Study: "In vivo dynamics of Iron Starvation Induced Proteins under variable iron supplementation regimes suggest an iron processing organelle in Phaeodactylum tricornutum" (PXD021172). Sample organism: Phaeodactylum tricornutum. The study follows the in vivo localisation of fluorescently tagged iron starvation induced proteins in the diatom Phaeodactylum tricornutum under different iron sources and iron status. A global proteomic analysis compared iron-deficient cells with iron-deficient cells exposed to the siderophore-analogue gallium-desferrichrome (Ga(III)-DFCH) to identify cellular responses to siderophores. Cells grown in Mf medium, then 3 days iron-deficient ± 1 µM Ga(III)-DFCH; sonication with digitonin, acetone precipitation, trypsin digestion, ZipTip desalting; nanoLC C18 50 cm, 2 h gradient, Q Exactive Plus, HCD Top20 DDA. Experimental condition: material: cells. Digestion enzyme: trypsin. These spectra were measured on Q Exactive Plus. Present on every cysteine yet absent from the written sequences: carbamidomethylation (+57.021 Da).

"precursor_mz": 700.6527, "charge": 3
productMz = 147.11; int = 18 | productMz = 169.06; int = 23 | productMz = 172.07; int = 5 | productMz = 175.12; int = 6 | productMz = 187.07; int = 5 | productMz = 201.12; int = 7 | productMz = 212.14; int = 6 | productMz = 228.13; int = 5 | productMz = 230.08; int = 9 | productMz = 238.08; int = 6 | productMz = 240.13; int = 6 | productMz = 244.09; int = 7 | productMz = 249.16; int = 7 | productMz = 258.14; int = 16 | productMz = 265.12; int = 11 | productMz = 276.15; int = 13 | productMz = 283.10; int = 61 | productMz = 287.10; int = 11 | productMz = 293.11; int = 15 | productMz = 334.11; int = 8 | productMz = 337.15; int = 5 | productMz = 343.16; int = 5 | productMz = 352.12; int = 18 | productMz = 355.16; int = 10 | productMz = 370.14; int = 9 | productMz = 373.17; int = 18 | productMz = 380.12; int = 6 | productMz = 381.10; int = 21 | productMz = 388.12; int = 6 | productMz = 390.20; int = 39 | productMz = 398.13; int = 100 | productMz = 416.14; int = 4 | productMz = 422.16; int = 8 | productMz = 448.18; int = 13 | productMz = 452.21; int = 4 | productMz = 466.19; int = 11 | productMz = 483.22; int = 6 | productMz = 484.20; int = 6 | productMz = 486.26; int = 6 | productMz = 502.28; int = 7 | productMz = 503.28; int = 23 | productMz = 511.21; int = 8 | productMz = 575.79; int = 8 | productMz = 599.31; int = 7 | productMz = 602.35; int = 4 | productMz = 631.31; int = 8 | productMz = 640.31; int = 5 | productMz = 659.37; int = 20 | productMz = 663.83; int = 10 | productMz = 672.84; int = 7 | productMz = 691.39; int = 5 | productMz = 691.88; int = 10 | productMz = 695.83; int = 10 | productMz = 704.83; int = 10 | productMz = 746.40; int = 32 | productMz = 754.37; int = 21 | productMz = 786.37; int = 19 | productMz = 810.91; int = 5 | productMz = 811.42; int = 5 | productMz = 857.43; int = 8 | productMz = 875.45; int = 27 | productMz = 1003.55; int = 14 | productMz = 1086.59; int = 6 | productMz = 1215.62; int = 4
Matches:
1. EGNDLYEEM(+15.99)KESGVINEK | near certain
Monoisotopic mass: 2098.9365 Da
Precursor mass error: -0.1 ppm
Intensity explained: 75%
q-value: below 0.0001
Observed mass: 2098.936 Da
Peak identities: 398.13 [b4-18] | 283.10 [b3-18] | 390.20 [y3] | 746.40 [y7] | 875.45 [y8] | 169.06 [b2-18] | 503.28 [y4] | 754.37 [y13-64^2] | 659.37 [y6] | 786.37 [y13^2] | 373.17 [y3-17] | 147.11 [y1] | 258.14 [y2-18] | 293.11 [int YE] | 1003.55 [y9] | 276.15 [y2] | 265.12 [int YE-28] | 287.10 [int GND] | 695.83 [y12-18^2] | 704.83 [y12^2] | 230.08 [int ND] | 631.31 [y11-18^2] | 511.21 [b5-18] | 422.16 [int YEE] | 857.43 [y8-18] | 575.79 [y10^2] | 672.84 [y12-64^2] | 244.09 [int NE] | 502.28 [y9^2] | 486.26 [y4-17] | 172.07 [int GN] | 640.31 [y11^2] | 187.07 [b2] | 343.16 [int NDL] | 228.13 [int IN] | 602.35 [y5] | 1215.62 [y11-64] | 416.14 [b4]